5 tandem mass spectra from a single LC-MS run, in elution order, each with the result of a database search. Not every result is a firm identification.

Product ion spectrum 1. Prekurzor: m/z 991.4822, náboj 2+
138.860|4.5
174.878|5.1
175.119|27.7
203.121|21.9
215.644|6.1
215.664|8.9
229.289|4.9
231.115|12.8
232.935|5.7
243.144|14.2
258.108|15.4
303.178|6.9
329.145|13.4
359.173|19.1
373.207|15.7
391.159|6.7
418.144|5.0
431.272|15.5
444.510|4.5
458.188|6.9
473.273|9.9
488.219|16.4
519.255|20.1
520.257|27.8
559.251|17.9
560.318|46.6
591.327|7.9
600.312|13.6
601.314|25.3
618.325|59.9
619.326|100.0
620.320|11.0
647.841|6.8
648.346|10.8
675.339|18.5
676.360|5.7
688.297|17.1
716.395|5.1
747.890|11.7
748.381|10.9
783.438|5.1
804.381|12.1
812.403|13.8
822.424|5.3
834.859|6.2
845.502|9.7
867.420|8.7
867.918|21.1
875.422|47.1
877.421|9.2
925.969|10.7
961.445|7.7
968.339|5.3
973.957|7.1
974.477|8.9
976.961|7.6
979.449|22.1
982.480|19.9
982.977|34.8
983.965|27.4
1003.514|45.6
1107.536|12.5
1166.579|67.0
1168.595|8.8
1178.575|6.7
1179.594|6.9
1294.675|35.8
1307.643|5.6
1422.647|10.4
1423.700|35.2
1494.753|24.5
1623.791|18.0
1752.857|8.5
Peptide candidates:
1) MVQEAERYKAEDEVQR via the M+1 peak - likely
Matched peaks: 175.119 = y1; 203.121 = a2; 231.115 = b2; 303.178 = y2; 359.173 = b3; 488.219 = b4; 559.251 = b5; 688.297 = b6; 867.420 = y14-NH3(2+); 867.918 = y14-NH3(2+) iso1; 974.477 = y8; 982.480 = prec-NH3(2+); 982.977 = prec-NH3(2+) iso1

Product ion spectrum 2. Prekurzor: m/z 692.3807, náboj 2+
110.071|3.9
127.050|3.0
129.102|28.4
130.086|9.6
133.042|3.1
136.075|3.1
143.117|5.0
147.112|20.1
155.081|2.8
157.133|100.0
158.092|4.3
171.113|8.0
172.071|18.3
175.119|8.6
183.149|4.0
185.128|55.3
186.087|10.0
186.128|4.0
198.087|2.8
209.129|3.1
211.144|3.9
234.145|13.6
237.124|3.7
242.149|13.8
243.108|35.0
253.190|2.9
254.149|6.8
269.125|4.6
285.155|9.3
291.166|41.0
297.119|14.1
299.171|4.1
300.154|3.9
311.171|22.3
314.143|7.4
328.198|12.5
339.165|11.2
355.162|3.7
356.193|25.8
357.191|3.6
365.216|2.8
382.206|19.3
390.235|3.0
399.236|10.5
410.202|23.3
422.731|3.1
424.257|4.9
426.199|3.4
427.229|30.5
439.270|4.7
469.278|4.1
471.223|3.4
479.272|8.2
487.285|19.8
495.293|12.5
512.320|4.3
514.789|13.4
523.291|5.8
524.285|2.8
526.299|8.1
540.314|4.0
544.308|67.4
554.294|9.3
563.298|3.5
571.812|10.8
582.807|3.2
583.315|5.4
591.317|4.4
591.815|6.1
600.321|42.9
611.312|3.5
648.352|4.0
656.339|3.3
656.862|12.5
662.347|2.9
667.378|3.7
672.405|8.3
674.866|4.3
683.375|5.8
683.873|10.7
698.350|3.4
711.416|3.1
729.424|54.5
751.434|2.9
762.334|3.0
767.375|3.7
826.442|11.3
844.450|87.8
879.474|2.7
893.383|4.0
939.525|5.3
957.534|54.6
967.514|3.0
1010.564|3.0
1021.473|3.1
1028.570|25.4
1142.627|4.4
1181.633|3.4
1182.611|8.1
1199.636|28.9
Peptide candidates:
1) ALGNAIDGKGPVGSK - confident
Backbone bonds with an ion: 14 of 14 | Residues the ladder does not order: none
Matched peaks: 129.102 = y1-H2O; 130.086 = y1-NH3; 143.117 = internal LG-CO; 147.112 = y1; 155.081 = internal GP; 157.133 = a2; 158.092 = internal NA-CO; 171.113 = internal LG; 172.071 = internal GN; 185.128 = b2; 186.087 = internal NA; 234.145 = y2; 242.149 = b3; 243.108 = internal GNA; 254.149 = internal GPV; 285.155 = internal LGN; 291.166 = y3; 299.171 = internal NAI; 300.154 = internal AID; 311.171 = internal GPVG; 328.198 = a4; 339.165 = b4-NH3; 356.193 = b4; 365.216 = y8(2+); 390.235 = y4; 399.236 = a5; 410.202 = b5-NH3; 422.731 = y9(2+); 427.229 = b5; 469.278 = y5-H2O; 479.272 = y10(2+); 487.285 = y5; 512.320 = a6; 514.789 = y11(2+); 523.291 = b6-NH3; 526.299 = y6-H2O; 540.314 = b6; 544.308 = y6; 563.298 = y12-NH3(2+); 571.812 = y12(2+); 591.317 = y13-H2O(2+); 591.815 = y13-H2O(2+) iso1; 600.321 = y13(2+); 648.352 = y14-NH3(2+); 656.862 = y14(2+); 672.405 = y7; 683.375 = prec-H2O(2+); 683.873 = prec-NH3(2+); 711.416 = y8-H2O; 729.424 = y8; 826.442 = y9-H2O; 844.450 = y9; 879.474 = b10-H2O; 939.525 = y10-H2O; 957.534 = y10; 1010.564 = y11-H2O; 1028.570 = y11; 1181.633 = y13-H2O; 1182.611 = y13-NH3; 1199.636 = y13

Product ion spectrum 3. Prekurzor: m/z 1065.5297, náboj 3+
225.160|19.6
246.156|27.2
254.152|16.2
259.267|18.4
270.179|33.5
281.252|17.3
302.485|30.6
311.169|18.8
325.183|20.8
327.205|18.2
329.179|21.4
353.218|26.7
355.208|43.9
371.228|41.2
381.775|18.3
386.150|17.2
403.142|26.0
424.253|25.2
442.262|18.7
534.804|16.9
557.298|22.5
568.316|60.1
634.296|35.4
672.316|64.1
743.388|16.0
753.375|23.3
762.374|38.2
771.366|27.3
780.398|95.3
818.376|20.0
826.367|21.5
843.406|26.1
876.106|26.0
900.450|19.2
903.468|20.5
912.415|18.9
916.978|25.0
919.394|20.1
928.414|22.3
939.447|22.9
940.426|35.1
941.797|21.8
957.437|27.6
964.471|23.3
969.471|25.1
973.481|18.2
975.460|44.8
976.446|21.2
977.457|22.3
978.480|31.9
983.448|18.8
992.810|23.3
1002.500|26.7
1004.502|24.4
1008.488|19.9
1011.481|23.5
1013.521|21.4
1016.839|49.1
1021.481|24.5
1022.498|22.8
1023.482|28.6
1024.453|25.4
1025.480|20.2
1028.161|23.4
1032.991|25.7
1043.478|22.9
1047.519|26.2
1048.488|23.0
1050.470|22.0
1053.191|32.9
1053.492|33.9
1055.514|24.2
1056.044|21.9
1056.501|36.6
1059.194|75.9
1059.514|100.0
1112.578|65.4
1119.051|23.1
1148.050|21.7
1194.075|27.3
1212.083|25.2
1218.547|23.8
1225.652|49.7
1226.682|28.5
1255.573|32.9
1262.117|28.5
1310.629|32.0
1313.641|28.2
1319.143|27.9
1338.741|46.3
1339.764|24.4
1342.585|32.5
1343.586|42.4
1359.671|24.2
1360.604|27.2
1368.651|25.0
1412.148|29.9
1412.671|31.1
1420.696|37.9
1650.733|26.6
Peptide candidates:
1) LGVTADDVKNVIIW(+15.99)GNHSSTQYPDVNHAK - possible
Matched peaks: 270.179 = b3; 329.179 = internal GVTA; 353.218 = b4-H2O; 355.208 = y3; 371.228 = b4; 403.142 = internal TADD; 424.253 = b5-H2O; 442.262 = b5; 557.298 = b6; 568.316 = y5; 672.316 = b7; 753.375 = b8-H2O; 762.374 = y7-H2O; 780.398 = y7; 976.446 = y17-H2O(2+); 1013.521 = b10; 1032.991 = y18-H2O(2+); 1053.492 = y9-H2O; 1059.514 = prec-H2O(3+); 1112.578 = b11; 1225.652 = b12; 1262.117 = y22(2+); 1310.629 = y23-H2O(2+); 1338.741 = b13; 1368.651 = y24-NH3(2+); 1412.148 = b26-NH3(2+); 1412.671 = y25(2+); 1420.696 = b26(2+)

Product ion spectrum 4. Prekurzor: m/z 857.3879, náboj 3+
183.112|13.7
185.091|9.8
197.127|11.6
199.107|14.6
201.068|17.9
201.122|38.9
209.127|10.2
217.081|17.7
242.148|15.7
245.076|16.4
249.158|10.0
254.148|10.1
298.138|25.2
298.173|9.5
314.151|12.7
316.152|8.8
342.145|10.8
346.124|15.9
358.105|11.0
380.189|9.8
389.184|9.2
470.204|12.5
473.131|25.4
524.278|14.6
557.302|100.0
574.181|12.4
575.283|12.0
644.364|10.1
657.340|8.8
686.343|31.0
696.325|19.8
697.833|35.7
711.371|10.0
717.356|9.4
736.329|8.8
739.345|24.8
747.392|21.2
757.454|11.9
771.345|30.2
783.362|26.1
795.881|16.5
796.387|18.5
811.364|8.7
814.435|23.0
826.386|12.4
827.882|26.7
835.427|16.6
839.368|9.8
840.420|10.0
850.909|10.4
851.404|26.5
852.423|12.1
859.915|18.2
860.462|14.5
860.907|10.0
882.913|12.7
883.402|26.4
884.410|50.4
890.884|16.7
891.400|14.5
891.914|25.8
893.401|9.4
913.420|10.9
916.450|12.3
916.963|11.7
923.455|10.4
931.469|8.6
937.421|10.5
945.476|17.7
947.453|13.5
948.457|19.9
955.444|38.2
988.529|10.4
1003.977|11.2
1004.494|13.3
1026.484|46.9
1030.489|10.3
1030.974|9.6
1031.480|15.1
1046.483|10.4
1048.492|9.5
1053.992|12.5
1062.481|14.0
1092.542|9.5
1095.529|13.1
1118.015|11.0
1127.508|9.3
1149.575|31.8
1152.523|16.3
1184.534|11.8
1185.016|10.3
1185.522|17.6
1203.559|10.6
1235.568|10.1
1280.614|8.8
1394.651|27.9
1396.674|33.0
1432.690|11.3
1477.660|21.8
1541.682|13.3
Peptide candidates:
1) VTDEC(+125.05)IQIM(+15.99)GGMGFMKEPGVER via the M+2 peak - confident
Backbone bonds with an ion: 15 of 21 | Residues the ladder does not order: V1-T2, P18-R22
Matched peaks: 183.112 = b2-H2O; 201.122 = b2; 254.148 = internal PGV; 298.138 = b3-H2O; 316.152 = b3; 346.124 = internal TDE; 389.184 = internal QIM(+15.99); 470.204 = internal C(+125.05)IQ; 473.131 = internal DEC(+125.05); 557.302 = y5; 574.181 = internal TDEC(+125.05); 575.283 = y10(2+); 686.343 = y6; 697.833 = y13(2+); 739.345 = y14-CH4SO(2+); 771.345 = y14(2+); 814.435 = y7; 827.882 = y15(2+); 859.915 = y16-CH4SO(2+); 882.913 = y16-H2O(2+); 883.402 = y16-NH3(2+); 891.914 = y16(2+); 945.476 = y8; 948.457 = y17(2+); 1030.489 = y18-CH4SO(2+); 1062.481 = y18(2+); 1092.542 = y9; 1118.015 = y19-H2O(2+); 1149.575 = y10; 1152.523 = y20-CH4SO(2+); 1184.534 = y20(2+); 1280.614 = y11; 1394.651 = y13; 1541.682 = y14

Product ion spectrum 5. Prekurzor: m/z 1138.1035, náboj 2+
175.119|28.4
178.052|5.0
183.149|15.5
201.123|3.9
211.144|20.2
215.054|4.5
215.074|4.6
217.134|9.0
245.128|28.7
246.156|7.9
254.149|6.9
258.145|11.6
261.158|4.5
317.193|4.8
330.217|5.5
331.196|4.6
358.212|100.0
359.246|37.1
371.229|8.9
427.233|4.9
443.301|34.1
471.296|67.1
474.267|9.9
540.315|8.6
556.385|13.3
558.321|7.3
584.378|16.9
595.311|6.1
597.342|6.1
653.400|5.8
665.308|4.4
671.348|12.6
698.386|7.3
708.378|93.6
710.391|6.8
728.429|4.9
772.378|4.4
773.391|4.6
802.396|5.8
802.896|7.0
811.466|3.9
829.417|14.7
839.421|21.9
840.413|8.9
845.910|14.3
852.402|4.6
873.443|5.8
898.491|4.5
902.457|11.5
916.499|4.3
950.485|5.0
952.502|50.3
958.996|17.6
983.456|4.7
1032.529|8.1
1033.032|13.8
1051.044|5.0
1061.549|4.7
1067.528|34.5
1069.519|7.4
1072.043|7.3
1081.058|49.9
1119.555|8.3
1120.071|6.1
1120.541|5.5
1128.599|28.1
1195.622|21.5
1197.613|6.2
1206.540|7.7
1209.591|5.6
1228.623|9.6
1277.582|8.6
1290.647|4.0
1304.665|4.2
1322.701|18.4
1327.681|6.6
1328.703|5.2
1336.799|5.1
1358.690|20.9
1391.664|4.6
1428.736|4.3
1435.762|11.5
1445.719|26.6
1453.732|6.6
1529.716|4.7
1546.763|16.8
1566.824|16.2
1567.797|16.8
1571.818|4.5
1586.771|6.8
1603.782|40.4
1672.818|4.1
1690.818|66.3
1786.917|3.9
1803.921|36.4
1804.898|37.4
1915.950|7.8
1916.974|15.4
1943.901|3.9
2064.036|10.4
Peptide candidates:
1) IPFLLSGTSYKDLMPHDLAR via the M+1 peak - confident
Backbone bonds with an ion: 18 of 19 | Residues the ladder does not order: P15-H16
Matched peaks: 175.119 = y1; 183.149 = a2; 201.123 = internal LS; 211.144 = b2; 217.134 = internal PF-CO; 245.128 = internal PF; 246.156 = y2; 258.145 = internal LSG; 261.158 = internal FL; 330.217 = a3; 358.212 = b3; 371.229 = internal LLSG; 443.301 = a4; 471.296 = b4; 474.267 = y4; 556.385 = a5; 584.378 = b5; 653.400 = b6-H2O; 708.378 = y6; 728.429 = b7; 802.396 = y14(2+); 802.896 = y14(2+) iso1; 811.466 = b8-H2O; 839.421 = y7; 845.910 = y15(2+); 902.457 = y16(2+); 950.485 = y17-NH3(2+); 952.502 = y8; 958.996 = y17(2+); 1032.529 = y18(2+); 1033.032 = y18(2+) iso1; 1067.528 = y9; 1072.043 = y19-H2O(2+); 1081.058 = y19(2+); 1128.599 = prec-H2O(2+); 1195.622 = y10; 1322.701 = b12; 1358.690 = y11; 1445.719 = y12; 1546.763 = y13; 1566.824 = b14; 1586.771 = y14-NH3; 1603.782 = y14; 1672.818 = y15-H2O; 1690.818 = y15; 1915.950 = b17; 1916.974 = y17; 2064.036 = y18

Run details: The sample originates from Rattus norvegicus. The sample: material: cardiac mitochondria; treatment: ex vivo ischemia-reperfusion; medium: hyperglycemic Krebs-Henseleit buffer. Proteins were digested with trypsin. Instrument | Q Exactive HF.